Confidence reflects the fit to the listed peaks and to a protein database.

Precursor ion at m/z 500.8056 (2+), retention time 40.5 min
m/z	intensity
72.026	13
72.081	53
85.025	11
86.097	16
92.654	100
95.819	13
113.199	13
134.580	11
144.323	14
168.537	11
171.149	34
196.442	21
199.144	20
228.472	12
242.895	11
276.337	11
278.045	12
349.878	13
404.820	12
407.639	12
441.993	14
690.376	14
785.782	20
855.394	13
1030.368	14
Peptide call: VVLEQTLAK [tentative, 60%]
Precursor neutral mass: 999.597 Da
Fragment assignments: imm. V = 72.081, imm. L/I = 86.097, a2+ = 171.149, b2+ = 199.144

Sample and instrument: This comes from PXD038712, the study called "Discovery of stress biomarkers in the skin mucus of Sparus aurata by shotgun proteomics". Taxonomy: Sparus aurata. Recorded for this sample: material: skin mucus; treatment: hypoxia. The proteins underwent trypsin digestion. Source instrument: Q Exactive.